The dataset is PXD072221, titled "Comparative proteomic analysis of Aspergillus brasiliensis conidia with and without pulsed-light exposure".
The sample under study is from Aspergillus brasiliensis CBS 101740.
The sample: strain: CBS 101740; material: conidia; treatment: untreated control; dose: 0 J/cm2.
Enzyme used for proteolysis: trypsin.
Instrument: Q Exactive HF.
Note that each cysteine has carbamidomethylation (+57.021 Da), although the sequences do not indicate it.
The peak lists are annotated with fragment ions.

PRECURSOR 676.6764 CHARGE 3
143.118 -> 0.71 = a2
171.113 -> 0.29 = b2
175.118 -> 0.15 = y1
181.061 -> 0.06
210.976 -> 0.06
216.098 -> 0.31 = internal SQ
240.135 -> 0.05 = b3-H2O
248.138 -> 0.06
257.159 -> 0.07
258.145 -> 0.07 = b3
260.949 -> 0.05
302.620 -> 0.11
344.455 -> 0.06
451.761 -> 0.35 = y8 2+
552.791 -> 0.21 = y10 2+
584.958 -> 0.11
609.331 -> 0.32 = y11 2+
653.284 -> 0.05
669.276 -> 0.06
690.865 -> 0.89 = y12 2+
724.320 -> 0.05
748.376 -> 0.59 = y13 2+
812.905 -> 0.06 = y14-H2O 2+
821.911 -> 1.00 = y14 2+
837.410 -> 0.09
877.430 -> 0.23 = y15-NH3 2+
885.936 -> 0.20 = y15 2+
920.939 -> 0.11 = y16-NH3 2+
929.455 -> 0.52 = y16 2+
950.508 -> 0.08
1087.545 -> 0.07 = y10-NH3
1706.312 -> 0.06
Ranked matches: {"GLSQFDYLSDSAQIATRR": 0.99}
Modified residues: none | Monoisotopic mass: 2027.0072 Da | Mass error: +0.1 ppm | Cleavages seen: 9 of 17 | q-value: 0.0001 | Species: Aspergillus brasiliensis | Residues the ladder does not order: G1-L2, S9-D10, S11-R17